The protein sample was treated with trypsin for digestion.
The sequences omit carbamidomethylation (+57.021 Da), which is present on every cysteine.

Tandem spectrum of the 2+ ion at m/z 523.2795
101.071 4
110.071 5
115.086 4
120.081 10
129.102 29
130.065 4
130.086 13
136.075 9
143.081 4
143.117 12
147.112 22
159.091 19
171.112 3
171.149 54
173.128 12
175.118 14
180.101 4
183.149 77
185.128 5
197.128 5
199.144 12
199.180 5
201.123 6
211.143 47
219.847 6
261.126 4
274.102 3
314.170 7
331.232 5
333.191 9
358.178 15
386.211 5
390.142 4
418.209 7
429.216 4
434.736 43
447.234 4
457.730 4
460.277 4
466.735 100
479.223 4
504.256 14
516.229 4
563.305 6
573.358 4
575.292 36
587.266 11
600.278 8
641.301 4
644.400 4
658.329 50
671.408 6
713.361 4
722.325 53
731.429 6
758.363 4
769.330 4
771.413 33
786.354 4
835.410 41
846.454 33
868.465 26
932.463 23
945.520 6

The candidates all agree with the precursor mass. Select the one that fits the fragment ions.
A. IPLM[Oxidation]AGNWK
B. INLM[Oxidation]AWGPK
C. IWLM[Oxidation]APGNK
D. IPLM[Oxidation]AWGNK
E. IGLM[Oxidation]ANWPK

A, IPLM[Oxidation]AGNWK. b and y ion matches: 12 for A, 3 for B, 3 for C, 9 for D and 4 for E.

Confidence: 0.99
Fragment ions: {"466.735": "y8(2+)", "183.149": "a2", "722.325": "y6", "658.329": "y6-CH4SO", "211.143": "b2", "434.736": "y8-CH4SO(2+)", "835.410": "y7", "575.292": "y5", "771.413": "y7-CH4SO", "129.102": "y1-H2O", "868.465": "y8-CH4SO", "932.463": "y8", "147.112": "y1", "159.091": "imm(W)", "358.178": "internal PLM[Oxidation]", "504.256": "y4", "130.086": "y1-NH3", "333.191": "y2", "600.278": "internal PLM[Oxidation]AGN", "418.209": "y7(2+)", "386.211": "y7-CH4SO(2+)", "261.126": "internal LM[Oxidation]", "713.361": "b7", "390.142": "internal M[Oxidation]AGN", "429.216": "internal PLM[Oxidation]A", "447.234": "y3"}